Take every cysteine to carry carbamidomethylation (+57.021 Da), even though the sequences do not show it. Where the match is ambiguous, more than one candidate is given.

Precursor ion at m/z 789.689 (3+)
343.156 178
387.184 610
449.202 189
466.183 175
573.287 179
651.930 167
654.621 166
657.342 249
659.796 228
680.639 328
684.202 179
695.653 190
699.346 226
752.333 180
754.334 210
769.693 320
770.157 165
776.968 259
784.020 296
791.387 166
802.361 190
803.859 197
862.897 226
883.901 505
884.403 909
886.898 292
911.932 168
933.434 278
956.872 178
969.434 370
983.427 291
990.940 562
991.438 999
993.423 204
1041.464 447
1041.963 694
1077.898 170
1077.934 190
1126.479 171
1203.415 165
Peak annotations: {"y14(2+)": 802.36, "y15(2+)": 883.90, "y16(2+)": 933.43, "y17(2+)": 990.94, "y18(2+)": 1041.46, "b4": 387.18, "precursor-17(3+)": 784.02, "y15(2+)+i": 884.40, "y17(2+)+i": 991.44, "y18(2+)+i": 1041.96}
Top hit: DGLTDVYNKIHM[Oxidation]GNCAENTAK (probable, 90%)
Modified residues: oxidation on M12; Molecular formula: C97H155N29O36S2; Calculated mass: 2366.0631 Da; Matched intensity: 46%; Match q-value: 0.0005; Measured neutral mass: 2366.045 Da; Stretches of unproven order: D1-L3, N8-K21

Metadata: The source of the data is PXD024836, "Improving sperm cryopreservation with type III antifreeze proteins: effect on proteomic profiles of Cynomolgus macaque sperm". Protease for the digest: trypsin. Data were collected on timsTOF Pro.